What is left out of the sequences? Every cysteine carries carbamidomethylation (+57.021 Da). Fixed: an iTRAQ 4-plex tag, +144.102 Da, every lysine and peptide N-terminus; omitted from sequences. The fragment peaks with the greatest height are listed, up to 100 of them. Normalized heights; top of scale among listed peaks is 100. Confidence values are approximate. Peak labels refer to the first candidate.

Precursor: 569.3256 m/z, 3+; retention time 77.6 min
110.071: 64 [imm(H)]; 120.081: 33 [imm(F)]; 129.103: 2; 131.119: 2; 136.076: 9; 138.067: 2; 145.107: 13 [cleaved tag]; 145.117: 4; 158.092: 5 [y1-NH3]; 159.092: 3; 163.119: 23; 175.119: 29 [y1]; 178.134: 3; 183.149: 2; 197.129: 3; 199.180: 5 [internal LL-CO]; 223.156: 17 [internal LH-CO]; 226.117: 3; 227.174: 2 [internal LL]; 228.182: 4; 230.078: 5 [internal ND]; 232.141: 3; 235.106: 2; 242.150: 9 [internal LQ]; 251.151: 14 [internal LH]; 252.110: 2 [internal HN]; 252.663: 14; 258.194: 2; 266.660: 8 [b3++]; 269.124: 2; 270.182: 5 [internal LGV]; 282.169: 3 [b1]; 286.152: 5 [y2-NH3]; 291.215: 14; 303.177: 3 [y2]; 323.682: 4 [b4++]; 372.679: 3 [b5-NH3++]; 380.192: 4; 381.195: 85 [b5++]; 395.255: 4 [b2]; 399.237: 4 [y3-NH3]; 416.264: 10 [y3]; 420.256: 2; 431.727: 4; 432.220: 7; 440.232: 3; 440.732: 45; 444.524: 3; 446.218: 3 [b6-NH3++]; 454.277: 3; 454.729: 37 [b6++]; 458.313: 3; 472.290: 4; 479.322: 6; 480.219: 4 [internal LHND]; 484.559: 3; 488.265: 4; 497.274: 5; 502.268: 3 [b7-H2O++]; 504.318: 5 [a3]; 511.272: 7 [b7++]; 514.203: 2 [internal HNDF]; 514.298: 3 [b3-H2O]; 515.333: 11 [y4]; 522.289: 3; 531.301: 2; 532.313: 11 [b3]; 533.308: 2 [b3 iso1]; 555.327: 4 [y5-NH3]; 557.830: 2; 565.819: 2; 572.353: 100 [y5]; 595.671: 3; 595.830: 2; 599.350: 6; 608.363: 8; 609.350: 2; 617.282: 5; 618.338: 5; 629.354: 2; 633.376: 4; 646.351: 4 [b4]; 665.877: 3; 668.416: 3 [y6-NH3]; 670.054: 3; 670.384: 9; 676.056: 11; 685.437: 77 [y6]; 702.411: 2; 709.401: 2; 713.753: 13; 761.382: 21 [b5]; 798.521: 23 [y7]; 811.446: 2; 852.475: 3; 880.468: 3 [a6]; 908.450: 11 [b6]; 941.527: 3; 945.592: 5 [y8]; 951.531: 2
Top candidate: HLHNDFLLGVLQR
Est. probability: 0.99
Next best: none
Modifications: only the fixed ones | Molecular formula: C75[13C]3H124N23[15N]O19 | Monoisotopic mass: 1704.9546 Da | Mass error: +0.2 ppm | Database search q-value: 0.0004 | Source protein: Probable ATP-dependent RNA helicase DHX34 (DHX34, Q14147) | Residues: 285-297 | Protein's organism: Homo sapiens | Precursor neutral mass: 1704.955 Da

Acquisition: The analysed material came from Homo sapiens. Sample conditions: strain: HCT116; material: cells; health: colorectal cancer; itraq mix: metastatic clone (116, 117) vs non-metastatic parent clone (114, 115). The protease used was trypsin. The experiment used LTQ Orbitrap Velos as its mass spectrometer.